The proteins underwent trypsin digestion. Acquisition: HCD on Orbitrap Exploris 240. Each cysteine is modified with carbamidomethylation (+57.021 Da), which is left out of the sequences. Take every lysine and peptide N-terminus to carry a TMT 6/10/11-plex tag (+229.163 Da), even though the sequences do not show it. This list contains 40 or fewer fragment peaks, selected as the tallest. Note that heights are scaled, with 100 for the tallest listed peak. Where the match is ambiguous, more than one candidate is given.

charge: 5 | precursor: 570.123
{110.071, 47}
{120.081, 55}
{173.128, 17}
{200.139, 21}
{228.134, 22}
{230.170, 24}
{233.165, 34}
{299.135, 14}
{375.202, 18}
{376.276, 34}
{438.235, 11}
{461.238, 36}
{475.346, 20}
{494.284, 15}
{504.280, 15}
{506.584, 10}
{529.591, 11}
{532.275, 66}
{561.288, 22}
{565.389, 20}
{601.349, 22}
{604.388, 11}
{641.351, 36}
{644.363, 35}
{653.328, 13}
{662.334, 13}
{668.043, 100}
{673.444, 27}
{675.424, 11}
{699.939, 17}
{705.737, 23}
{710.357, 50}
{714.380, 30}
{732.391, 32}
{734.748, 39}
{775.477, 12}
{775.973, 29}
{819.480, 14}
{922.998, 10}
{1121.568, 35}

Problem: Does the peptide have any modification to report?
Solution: No, none to report.

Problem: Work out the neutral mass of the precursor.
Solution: Applying (m/z − 1.00728) × 5 yields 2845.579 Da.

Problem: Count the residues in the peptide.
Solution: 20 residues.

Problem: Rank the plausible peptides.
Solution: {"ACALSIAESCRPGDKVPSIK": "99%"}

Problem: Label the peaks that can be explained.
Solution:
- y_1, 376.276
- y_4, 673.444
- y_6^2, 565.389
- y_9^2, 699.939
- y_12^3, 601.349
- y_13^3, 644.363
- y_14^3, 668.043
- y_15^3, 705.737
- y_16^3, 734.748
- b_2, 461.238
- b_3, 532.275
- b_5, 732.391
- b_5-H2O, 714.380
- a_3, 504.280
- tag ion, 230.170

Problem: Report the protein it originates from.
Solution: Succinate dehydrogenase [ubiquinone] flavoprotein subunit, mitochondrial (Sdha, Q8K2B3), residues 466 to 485.

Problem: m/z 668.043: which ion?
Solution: The peak at m/z 668.043 is assigned to y_14^3, which represents the last 14 residues (AESCRPGDKVPSIK), charge 3+.

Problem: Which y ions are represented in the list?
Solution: y1, y4, y6, y9, y12, y13, y14, y15 and y16.